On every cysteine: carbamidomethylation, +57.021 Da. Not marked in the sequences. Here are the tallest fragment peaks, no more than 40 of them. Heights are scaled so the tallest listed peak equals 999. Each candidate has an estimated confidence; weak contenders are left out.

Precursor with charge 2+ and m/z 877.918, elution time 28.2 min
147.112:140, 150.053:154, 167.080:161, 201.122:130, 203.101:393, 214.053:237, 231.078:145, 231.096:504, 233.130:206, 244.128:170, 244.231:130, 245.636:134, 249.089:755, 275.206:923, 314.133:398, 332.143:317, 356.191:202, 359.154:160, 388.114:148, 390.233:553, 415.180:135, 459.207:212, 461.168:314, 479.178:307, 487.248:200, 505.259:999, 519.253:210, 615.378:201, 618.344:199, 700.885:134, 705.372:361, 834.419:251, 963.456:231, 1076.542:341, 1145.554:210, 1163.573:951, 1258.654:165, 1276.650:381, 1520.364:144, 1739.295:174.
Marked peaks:
147.112 y1
201.122 int(IS)
203.101 a2
231.078 int(TM(+15.99)-H2O)
231.096 b2
244.128 int(DK)
249.089 int(TM(+15.99))
275.206 y2
314.133 b3-H2O
332.143 b3
359.154 int(N(+0.98)DK)
390.233 y3
415.180 b4-CH4SO
459.207 int(SLEE)
461.168 b4-H2O
479.178 b4
487.248 y4-H2O
505.259 y4
618.344 y5
705.372 y6
834.419 y7
963.456 y8
1076.542 y9
1145.554 y10-H2O
1163.573 y10
1258.654 y11-H2O
1276.650 y11
Proposed sequence: TETM(+15.99)ISLEESIN(+0.98)DKK (0.99)
Calculated mass: 1753.8292 Da; Share of listed intensity explained: 82%; Backbone bonds with an ion: 13 of 14; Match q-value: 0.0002; Source protein: Transcriptional regulator, AsnC family (Fjoh_2805, A5FG46); Taxon: Flavobacterium johnsoniae

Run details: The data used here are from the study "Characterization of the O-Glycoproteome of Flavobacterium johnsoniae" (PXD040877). The sample is from Flavobacterium johnsoniae UW101. Sample conditions: strain: UW101; material: soluble fraction; extract: SDS-PAGE gel bands, trypsin digest. Peptides were generated by digestion with trypsin. The measurements were made on Orbitrap Fusion Lumos.